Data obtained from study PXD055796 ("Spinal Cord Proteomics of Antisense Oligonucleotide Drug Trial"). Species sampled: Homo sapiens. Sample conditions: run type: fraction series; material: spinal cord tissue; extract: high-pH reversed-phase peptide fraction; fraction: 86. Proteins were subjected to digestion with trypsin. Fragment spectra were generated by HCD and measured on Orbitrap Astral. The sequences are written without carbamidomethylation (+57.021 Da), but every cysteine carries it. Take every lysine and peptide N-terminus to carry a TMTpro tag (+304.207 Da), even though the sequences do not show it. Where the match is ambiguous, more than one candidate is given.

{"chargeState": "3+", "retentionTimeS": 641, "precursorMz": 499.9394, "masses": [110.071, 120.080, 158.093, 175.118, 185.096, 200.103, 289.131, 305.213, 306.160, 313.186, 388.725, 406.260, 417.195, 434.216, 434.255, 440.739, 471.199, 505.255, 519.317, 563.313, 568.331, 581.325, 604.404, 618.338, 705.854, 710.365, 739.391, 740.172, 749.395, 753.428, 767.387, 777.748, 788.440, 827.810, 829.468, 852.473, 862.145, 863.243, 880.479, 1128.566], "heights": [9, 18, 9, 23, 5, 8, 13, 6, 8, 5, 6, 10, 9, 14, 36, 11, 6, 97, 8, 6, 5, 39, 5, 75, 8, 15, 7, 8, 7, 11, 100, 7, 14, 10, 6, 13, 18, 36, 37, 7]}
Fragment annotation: 175.118 = y(1), 306.160 = y(2), 434.216 = y(3), 505.255 = y(4), 618.338 = y(5), 788.440 = y(7), 434.255 = b(1), 581.325 = b(2), 710.365 = b(3), 767.387 = b(4), 880.479 = b(5), 158.093 = y(1)-NH3, 289.131 = y(2)-NH3, 417.195 = y(3)-NH3, 563.313 = b(2)-H2O, 406.260 = a(1), 739.391 = a(4), 852.473 = a(5), 200.103 = int(AQ), 313.186 = int(LAQ), 120.080 = imm F, 305.213 = intact tag
Candidate sequences: {"EFEGLLAQMR": 0.99}
PTMs: only the fixed ones
Formula: C60[13C]7H109N15[15N]2O19S
Precursor mass error: -1.2 ppm
Matched intensity: 76%
Protein match: LIM and calponin homology domains-containing protein 1 (LIMCH1, Q9UPQ0)
Protein positions: 152-161
Neutral mass: 1496.796 Da